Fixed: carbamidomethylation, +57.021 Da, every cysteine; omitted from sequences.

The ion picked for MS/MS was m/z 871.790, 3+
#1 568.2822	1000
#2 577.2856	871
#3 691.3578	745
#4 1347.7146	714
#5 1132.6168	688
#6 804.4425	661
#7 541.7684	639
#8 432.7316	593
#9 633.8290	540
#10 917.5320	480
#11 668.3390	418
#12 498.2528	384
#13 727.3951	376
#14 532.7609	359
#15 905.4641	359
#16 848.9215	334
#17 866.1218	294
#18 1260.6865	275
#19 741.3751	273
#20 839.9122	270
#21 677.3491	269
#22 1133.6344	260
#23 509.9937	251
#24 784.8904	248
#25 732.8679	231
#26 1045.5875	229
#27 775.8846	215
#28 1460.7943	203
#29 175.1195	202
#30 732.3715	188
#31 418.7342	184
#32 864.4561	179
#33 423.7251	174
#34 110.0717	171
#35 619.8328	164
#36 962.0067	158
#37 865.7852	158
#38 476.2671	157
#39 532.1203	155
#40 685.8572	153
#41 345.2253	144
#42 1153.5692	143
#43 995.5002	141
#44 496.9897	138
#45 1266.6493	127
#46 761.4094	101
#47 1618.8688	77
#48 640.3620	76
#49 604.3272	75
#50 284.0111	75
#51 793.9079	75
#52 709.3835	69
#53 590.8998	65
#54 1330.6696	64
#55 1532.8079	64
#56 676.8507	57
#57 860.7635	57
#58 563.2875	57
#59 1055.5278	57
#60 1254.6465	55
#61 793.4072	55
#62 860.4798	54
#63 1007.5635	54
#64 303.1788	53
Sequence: RPAMLASHMSALSQSQLISQMGIR
Probability: 99%
Could also be: none found
PTMs: none
Elemental formula: C109H189N35O33S3
Taxon: Homo sapiens
Measured neutral mass: 2612.348 Da
Fragment matches:
175.12 → y1
345.23 → y3
476.27 → y4
604.33 → y5
691.36 → y6
804.44 → y7
917.53 → y8
1045.59 → y9
1132.62 → y10
1260.69 → y11
1347.71 → y12
1460.79 → y13
1618.87 → y15
640.36 → b6
727.40 → b7
864.46 → b8
432.73 → b8++
995.50 → b9
498.25 → b9++
541.77 → b10++
1153.57 → b11
577.29 → b11++
1266.65 → b12
633.83 → b12++
677.35 → b13++
741.38 → b14++
784.89 → b15++
848.92 → b16++
905.46 → b17++
962.01 → b18++
709.38 → b7-H2O
423.73 → b8-H2O++
532.76 → b10-H2O++
568.28 → b11-H2O++
668.34 → b13-H2O++
732.37 → b14-H2O++
732.87 → b14-NH3++
775.88 → b15-H2O++
839.91 → b16-H2O++
865.79 → p-H2O+++
866.12 → p-NH3+++
110.07 → imm. H

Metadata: Organism(s): Homo sapiens. Fragmentation by HCD.